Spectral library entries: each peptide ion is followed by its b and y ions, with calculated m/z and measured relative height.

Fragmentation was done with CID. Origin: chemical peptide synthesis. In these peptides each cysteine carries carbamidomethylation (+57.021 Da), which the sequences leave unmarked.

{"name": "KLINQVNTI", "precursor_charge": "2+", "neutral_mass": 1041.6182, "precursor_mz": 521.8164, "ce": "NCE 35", "mz": [233.150, 235.160, 242.186, 299.190, 347.193, 348.724, 355.270, 405.745, 446.261, 456.269, 469.313, 574.320, 597.372, 688.362, 696.440, 801.446, 810.483, 911.531], "intensity": [22, 1, 3, 2, 17, 1, 35, 2, 8, 100, 8, 7, 16, 35, 40, 2, 39, 31], "annotation": ["y2", "b4 2+", "b2", "b5 2+", "y3", "b6 2+", "b3", "b7 2+", "y4", "b8 2+", "b4", "y5", "b5", "y6", "b6", "y7", "b7", "b8"]}

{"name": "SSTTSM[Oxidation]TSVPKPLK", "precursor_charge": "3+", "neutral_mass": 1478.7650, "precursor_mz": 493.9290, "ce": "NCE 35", "mz": [147.113, 175.071, 179.128, 243.176, 260.197, 276.119, 291.702, 341.237, 357.250, 377.167, 384.753, 435.276, 485.345, 508.794, 552.310, 582.397, 602.834, 610.795, 611.234, 653.358, 681.466, 696.874, 712.282, 768.498, 799.314, 869.545, 898.382], "intensity": [2, 7, 1, 1, 1, 1, 2, 3, 1, 2, 1, 1, 11, 3, 15, 4, 31, 2, 2, 100, 1, 4, 1, 1, 1, 1, 1], "annotation": ["y1", "b2", "y3 2+", "y4 2+", "y2", "b3", "y5 2+", "y6 2+", "y3", "b4", "y7 2+", "y8 2+", "y4", "y9 2+", "y10 2+", "y5", "y11 2+", "b12 2+", "b6", "y12 2+", "y6", "y13 2+", "b7", "y7", "b8", "y8", "b9"]}

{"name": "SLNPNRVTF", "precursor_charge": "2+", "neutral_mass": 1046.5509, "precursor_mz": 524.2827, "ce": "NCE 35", "mz": [166.086, 201.123, 267.134, 315.166, 341.685, 366.202, 367.203, 391.219, 412.219, 424.225, 441.743, 480.767, 636.346, 682.363, 733.399, 781.432, 847.442, 882.479, 960.526], "intensity": [9, 18, 23, 14, 4, 4, 5, 2, 1, 100, 49, 1, 2, 12, 97, 33, 47, 23, 1], "annotation": ["y1", "b2", "y2", "b3", "b6 2+", "y3", "y6 2+", "b7 2+", "b4", "y7 2+", "b8 2+", "y8 2+", "y5", "b6", "y6", "b7", "y7", "b8", "y8"]}

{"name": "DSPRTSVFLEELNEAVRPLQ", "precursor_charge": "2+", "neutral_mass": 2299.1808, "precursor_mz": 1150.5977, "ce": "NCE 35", "mz": [357.213, 456.220, 513.314, 557.268, 612.383, 631.307, 644.300, 649.341, 683.420, 743.368, 779.417, 809.391, 812.462, 828.951, 844.910, 872.467, 890.437, 894.444, 926.505, 1001.042, 1003.521, 1021.021, 1039.589, 1049.568, 1093.084, 1132.563, 1168.632, 1261.606, 1297.675, 1374.690, 1410.759, 1488.733, 1557.827, 1617.776, 1656.896, 1688.813, 1743.928, 1787.881, 1844.975, 1943.982], "intensity": [1, 1, 2, 1, 1, 1, 1, 1, 8, 1, 1, 1, 2, 1, 1, 1, 1, 1, 2, 4, 2, 2, 8, 13, 100, 8, 8, 4, 3, 1, 3, 1, 4, 4, 1, 1, 2, 2, 2, 1], "annotation": ["y3", "b4", "y4", "b5", "y5", "b11 2+", "b6", "y11 2+", "y6", "b7", "y13 2+", "b14 2+", "y7", "y14 2+", "b15 2+", "y15 2+", "b8", "b16 2+", "y8", "y17 2+", "b9", "b18 2+", "y9", "y18 2+", "y19 2+", "b10", "y10", "b11", "y11", "b12", "y12", "b13", "y13", "b14", "y14", "b15", "y15", "b16", "y16", "b17"]}

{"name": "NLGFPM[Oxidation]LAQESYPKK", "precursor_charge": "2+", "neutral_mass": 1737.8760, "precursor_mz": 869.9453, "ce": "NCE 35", "mz": [275.208, 285.156, 372.261, 432.224, 440.232, 529.277, 532.293, 535.324, 622.356, 654.337, 676.312, 727.871, 751.398, 756.382, 789.396, 796.893, 812.924, 860.433, 879.457, 950.494, 988.492, 1063.578, 1117.535, 1204.567, 1210.614, 1307.666, 1367.630, 1454.735, 1464.683, 1511.756, 1592.778, 1624.840], "intensity": [1, 13, 10, 7, 1, 1, 1, 4, 20, 50, 1, 11, 6, 41, 2, 2, 12, 12, 5, 12, 2, 8, 4, 2, 3, 100, 7, 3, 1, 8, 2, 1], "annotation": ["y2", "b3", "y3", "b4", "y7 2+", "b5", "y9 2+", "y4", "y5", "y11 2+", "b6", "y12 2+", "y6", "y13 2+", "b7", "b14 2+", "y14 2+", "b8", "y7", "y8", "b9", "y9", "b10", "b11", "y10", "y11", "b12", "y12", "b13", "y13", "b14", "y14"]}

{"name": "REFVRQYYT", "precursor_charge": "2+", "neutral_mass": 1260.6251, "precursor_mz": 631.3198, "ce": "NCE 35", "mz": [283.129, 286.151, 344.698, 408.727, 415.214, 433.219, 488.748, 490.259, 532.288, 553.269, 571.791, 574.251, 688.389, 730.352, 816.448, 829.420, 976.489, 979.511, 1105.531, 1142.574], "intensity": [14, 21, 33, 29, 6, 10, 3, 33, 27, 2, 100, 10, 29, 4, 3, 10, 37, 4, 32, 1], "annotation": ["y2", "b2", "b5 2+", "b6 2+", "y6 2+", "b3", "y7 2+", "b7 2+", "b4", "y8 2+", "b8 2+", "y4", "b5", "y5", "b6", "y6", "y7", "b7", "y8", "b8"]}

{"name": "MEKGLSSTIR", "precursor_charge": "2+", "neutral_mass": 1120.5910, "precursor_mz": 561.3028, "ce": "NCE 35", "mz": [175.119, 261.090, 280.149, 282.161, 288.203, 323.665, 338.703, 367.181, 367.214, 389.185, 389.251, 417.705, 431.261, 446.207, 474.247, 476.283, 495.783, 563.315, 646.323, 676.399, 733.355, 733.420, 834.403, 861.515, 947.487, 990.558], "intensity": [2, 7, 1, 1, 2, 1, 1, 1, 1, 8, 8, 1, 95, 6, 1, 9, 10, 1, 3, 17, 100, 100, 1, 21, 2, 4], "annotation": ["y1", "b2", "b5 2+", "y5 2+", "y2", "b6 2+", "y6 2+", "b7 2+", "y7 2+", "b3", "y3", "b8 2+", "y8 2+", "b4", "b9 2+", "y4", "y9 2+", "y5", "b6", "y6", "b7", "y7", "b8", "y8", "b9", "y9"]}